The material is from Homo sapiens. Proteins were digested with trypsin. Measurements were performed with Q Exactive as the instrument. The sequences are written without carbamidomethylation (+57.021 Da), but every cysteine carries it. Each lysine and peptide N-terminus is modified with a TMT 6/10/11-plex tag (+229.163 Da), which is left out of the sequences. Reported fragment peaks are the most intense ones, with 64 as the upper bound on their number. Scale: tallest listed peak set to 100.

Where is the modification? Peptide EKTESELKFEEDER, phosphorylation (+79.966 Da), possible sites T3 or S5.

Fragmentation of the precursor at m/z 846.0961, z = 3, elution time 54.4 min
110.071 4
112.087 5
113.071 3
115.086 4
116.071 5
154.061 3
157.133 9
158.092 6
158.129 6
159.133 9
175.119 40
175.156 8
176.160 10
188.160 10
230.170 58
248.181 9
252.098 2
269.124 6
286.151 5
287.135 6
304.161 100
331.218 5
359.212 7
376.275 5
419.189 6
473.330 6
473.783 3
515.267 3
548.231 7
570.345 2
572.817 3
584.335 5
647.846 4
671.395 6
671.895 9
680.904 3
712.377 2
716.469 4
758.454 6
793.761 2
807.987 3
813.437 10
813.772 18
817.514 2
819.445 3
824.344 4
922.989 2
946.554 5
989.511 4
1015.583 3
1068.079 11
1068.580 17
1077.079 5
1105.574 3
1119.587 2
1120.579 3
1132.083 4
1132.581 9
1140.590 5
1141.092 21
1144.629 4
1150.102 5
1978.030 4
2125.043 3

The modification resides on S5; written in full, EKTES(ph)ELKFEEDER. When tested against b4++ at 473.783, b3 at 817.514 and b4 at 946.554, the placement at S5 holds and the placement at T3 does not.

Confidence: near certain, 99%
Peak labels:
175.119	y1
304.161	y2
419.189	y3
548.231	y4
824.344	y6
647.846	y8++
359.212	b1
716.469	b2
817.514	b3
946.554	b4
473.783	b4++
158.092	y1-NH3
286.151	y2-H2O
287.135	y2-NH3
1015.583	b5-H3PO4
1144.629	b6-H3PO4
572.817	b6-H3PO4++
807.987	b8-H3PO4++
1068.079	b12-H3PO4++
331.218	a1
813.437	prec-H3PO4+++
112.087	R-NH3 immonium
230.170	whole tag
813.772	prec-H3PO4+++ isotope
1068.580	b12-H3PO4++ isotope